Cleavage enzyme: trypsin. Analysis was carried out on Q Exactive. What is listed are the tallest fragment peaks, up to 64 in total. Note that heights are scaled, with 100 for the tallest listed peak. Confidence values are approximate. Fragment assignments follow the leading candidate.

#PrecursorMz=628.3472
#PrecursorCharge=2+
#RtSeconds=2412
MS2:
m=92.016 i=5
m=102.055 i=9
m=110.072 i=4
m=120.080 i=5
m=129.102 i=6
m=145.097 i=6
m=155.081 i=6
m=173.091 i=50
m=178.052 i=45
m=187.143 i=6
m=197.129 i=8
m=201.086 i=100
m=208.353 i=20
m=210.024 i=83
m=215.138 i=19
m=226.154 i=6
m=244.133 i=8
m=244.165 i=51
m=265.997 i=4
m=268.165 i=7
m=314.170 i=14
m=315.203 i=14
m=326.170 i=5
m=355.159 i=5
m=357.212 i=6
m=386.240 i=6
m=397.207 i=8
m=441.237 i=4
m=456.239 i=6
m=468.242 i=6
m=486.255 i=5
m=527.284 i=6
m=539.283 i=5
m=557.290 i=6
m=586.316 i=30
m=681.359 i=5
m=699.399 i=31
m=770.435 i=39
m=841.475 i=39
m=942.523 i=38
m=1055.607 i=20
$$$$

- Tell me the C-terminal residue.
  The residue is lysine (K).

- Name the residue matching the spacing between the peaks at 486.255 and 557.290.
  gap=71.035; residue=alanine (A); residue mass=71.037

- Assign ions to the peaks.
  201.086 [b2], 244.165 [y2], 173.091 [a2], 770.435 [y8], 841.475 [y9], 942.523 [y10], 699.399 [y7], 586.316 [y6], 1055.607 [y11], 215.138 [internal LT], 314.170 [b3], 315.203 [y3], 102.055 [imm(E)], 397.207 [b4-H2O], 197.129 [internal LT-H2O], 187.143 [internal LT-CO], 226.154 [y2-H2O], 357.212 [internal LTAA], 557.290 [b6], 129.102 [y1-H2O], 386.240 [y4], 468.242 [b5-H2O], 486.255 [b5], 539.283 [b6-H2O]

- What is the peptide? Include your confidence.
  AELTAAIAEAAPK, probability 99%

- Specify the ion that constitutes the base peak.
  The peak at m/z 201.086 comes from b2, that is, the first 2 residues (AE), charge 1+.

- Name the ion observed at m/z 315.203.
  Ion: y3. m/z: 315.203. Corresponds to the last 3 residues (APK), charge 1+.

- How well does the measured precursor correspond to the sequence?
  Error in ppm: -1.7 (calculated m/z 628.3483).